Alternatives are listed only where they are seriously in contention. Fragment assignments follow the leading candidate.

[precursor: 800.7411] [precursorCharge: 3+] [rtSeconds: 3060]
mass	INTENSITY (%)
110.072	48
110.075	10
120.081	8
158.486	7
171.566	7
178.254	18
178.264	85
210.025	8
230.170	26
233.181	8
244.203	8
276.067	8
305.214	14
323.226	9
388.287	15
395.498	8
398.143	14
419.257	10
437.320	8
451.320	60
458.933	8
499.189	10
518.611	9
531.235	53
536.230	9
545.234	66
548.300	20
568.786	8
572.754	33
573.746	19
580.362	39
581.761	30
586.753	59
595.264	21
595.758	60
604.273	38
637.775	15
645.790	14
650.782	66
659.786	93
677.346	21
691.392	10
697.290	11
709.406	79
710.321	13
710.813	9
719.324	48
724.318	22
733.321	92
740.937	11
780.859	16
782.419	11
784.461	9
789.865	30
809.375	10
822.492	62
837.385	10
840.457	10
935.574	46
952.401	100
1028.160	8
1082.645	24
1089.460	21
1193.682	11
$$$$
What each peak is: 451.320 (y1 +K[+304.2071]), 580.362 (y2 +E), 709.406 (y3 +E), 822.492 (y4 +I), 935.574 (y5 +L), 1082.645 (y6 +F), 782.419 (y10^2+), 419.257 (b1 +[+304.2071]-N), 548.300 (b2 +E), 677.346 (b3 +E), 952.401 (b5 +C[+57.0215]D), 1089.460 (b6 +H), 545.234 (b6^2+), 595.758 (b7^2+ +T), 659.786 (b8^2+ +Q), 733.321 (b9^2+ +F), 789.865 (b10^2+ +L), 691.392 (y3-H2O), 1193.682 (y7-NH3), 536.230 (b6-H2O^2+), 586.753 (b7-H2O^2+), 650.782 (b8-H2O^2+), 724.318 (b9-H2O^2+), 780.859 (b10-H2O^2+), 276.067 (int(C[+57.0215]D)), 110.072 (imm(H)), 120.081 (imm(F)), 305.214 (cleaved tag)
What it could be:
* [+304.2071]-NEEC[+57.0215]DHTQFLIEEK[+304.2071], 0.99
Mods: a TMTpro tag on the N-terminus, carbamidomethylation on C4 and a TMTpro tag on K14
Theoretical neutral mass: 2399.1924 Da
Error: +3.8 ppm
Bonds covered: 13 of 13
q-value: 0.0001
Protein's organism: Mus musculus

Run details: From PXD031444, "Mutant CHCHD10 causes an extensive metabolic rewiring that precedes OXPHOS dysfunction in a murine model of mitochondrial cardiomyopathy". Organism(s): Mus musculus. The protease used was trypsin. Instrument and fragmentation method: Orbitrap Fusion Lumos, HCD.